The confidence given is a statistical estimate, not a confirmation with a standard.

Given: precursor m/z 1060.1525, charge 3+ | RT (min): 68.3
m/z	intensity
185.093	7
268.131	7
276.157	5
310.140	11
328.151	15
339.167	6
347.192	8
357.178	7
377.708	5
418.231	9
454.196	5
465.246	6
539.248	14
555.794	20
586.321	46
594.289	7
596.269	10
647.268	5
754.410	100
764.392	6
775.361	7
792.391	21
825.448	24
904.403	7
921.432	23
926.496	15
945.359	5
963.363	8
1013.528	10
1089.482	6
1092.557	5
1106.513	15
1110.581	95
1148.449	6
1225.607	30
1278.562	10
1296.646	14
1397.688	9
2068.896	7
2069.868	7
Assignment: PTEPNGPVEGQGDGSSGSQTADPSTAPAPAAAEK, 0.99
Chemical formula: C130H204N38O55
Mass error: +0.7 ppm
Share of listed intensity explained: 90%
Backbone bonds with an ion: 19 of 33
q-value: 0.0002
Protein: Heat shock 70 kDa protein 4 (HSPA4, A0A1D5PPF8)
Taxon: Gallus gallus
Observed mass: 3177.436 Da
Order not fixed by the main ion series: P1-E3, P4-N5, P7-V8, G10-Q11, G12-D13, G14-Q19, P27-A28, P29-A30, E33-K34
Interpreted peaks:
185.093	7	internal PS
268.131	7	?
276.157	5	y2
310.140	11	b3-H2O
328.151	15	b3
339.167	6	?
347.192	8	y3
357.178	7	internal PSTA
377.708	5	y8++
418.231	9	y4
454.196	5	?
465.246	6	internal PNGPV
539.248	14	b5
555.794	20	y12++
586.321	46	y6
594.289	7	internal PNGPVE
596.269	10	b6
647.268	5	?
754.410	100	y8
764.392	6	a8
775.361	7	b8-NH3
792.391	21	b8
825.448	24	y9
904.403	7	b9-NH3
921.432	23	b9
926.496	15	y10
945.359	5	?
963.363	8	?
1013.528	10	y11
1089.482	6	b11-NH3
1092.557	5	?
1106.513	15	b11
1110.581	95	y12
1148.449	6	?
1225.607	30	y13
1278.562	10	b13
1296.646	14	y14
1397.688	9	y15
2068.896	7	?
2069.868	7	?

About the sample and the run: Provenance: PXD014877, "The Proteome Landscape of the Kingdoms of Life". The sample: organism: Gallus gallus; fraction: high-pH fraction 7. Enzymatic digestion was performed using trypsin. The peptide ions were fragmented by HCD; the mass spectrometer was Q Exactive.